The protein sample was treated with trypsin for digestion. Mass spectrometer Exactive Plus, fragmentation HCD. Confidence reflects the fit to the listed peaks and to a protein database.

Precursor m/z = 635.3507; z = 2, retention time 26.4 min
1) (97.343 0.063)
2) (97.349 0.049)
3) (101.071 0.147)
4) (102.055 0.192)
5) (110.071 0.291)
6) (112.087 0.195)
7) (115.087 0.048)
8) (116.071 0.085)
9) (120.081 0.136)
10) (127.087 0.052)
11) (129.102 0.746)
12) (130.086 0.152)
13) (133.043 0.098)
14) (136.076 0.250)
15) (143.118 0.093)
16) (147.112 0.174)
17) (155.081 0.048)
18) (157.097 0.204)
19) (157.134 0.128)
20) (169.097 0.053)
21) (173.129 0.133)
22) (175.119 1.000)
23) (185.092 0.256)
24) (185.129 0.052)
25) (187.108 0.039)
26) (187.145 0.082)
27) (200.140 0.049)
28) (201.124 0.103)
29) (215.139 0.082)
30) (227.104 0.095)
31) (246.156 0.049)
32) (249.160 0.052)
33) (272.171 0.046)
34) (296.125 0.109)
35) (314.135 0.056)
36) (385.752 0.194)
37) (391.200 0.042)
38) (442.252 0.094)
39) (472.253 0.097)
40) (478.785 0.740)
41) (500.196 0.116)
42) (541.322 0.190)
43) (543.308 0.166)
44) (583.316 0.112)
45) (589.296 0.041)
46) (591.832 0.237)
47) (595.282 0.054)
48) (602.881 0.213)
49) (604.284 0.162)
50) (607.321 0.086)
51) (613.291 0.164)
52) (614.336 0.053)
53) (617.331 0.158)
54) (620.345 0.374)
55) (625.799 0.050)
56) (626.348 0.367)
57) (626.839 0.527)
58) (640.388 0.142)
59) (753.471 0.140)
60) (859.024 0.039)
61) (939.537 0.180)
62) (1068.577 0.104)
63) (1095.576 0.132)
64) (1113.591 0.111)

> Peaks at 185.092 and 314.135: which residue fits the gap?
Gap 129.043: glutamate (E), residue mass 129.043.

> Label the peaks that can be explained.
175.119: y(1); 385.752: y(6)^2; 478.785: y(8)^2; 543.308: y(9)^2; 591.832: y(10)^2; 185.092: b(2); 314.135: b(3); 500.196: b(5); 613.291: b(6); 1095.576: b(10); 442.252: y(3)-17; 541.322: y(4)-17; 640.388: y(5)-17; 753.471: y(6)-17; 939.537: y(8)-17; 1068.577: y(9)-17; 583.316: y(10)-17^2; 296.125: b(3)-18; 595.282: b(6)-18; 157.097: a(2); 626.348: p-18^2; 626.839: p-17^2; 227.104: internal-PE; 101.071: Q immonium; 102.055: E immonium; 112.087: R-17 immonium

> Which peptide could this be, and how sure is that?
SPEGELVVQRR
Posterior probability: 99%

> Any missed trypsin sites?
1 skipped, after R10.

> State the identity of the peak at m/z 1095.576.
Ion b(10) is the peak at m/z 1095.576: the first 10 residues (SPEGELVVQR), charge 1+.

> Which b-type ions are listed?
b2, b3, b5, b6 and b10.

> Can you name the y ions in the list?
y1, y6, y8, y9 and y10.